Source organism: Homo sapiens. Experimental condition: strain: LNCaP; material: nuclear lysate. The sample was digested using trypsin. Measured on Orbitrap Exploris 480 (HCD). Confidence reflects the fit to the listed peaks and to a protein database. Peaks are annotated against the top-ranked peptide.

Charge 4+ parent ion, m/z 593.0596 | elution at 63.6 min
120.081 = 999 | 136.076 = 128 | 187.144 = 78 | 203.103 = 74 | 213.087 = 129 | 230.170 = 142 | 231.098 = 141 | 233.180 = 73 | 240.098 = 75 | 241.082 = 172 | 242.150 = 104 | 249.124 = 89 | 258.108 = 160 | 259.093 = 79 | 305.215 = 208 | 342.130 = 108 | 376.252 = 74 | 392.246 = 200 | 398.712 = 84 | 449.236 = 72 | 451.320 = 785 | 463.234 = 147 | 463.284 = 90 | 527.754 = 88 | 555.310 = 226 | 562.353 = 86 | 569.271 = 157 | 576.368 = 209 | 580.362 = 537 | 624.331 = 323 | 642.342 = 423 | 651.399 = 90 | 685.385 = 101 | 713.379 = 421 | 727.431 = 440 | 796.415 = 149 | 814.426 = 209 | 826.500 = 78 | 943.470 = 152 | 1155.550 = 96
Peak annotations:
imm. F 120.081
imm. Y 136.076
internal-TE-CO 203.103
internal-TE-H2O 213.087
internal-TE 231.098
internal-QE-H2O 240.098
internal-EE-H2O 241.082
internal-LQ 242.150
internal-QE 258.108
internal-EE 259.093
cleaved tag 305.215
b1 392.246
y1 451.320
b2 555.310
y2-H2O 562.353
y2 580.362
b3-H2O 624.331
b3 642.342
a4 685.385
b4 713.379
y3 727.431
b5-H2O 796.415
b5 814.426
y4 826.500
b6 943.470
b8-H2O 1155.550
Possible peptides:
1. [+304.2071]-SYSATEETLQEVFEK[+304.2071] (confident)
PTMs: a TMTpro tag on the N-terminus and a TMTpro tag on K15
Theoretical neutral mass: 2368.2295 Da
Error: -8.5 ppm
Intensity explained: 81%
Cleavages seen: 10 of 14
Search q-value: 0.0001
Protein match: Nucleolin (NCL, P19338)
Protein positions: 494-508
Stretches of unproven order: E7-E11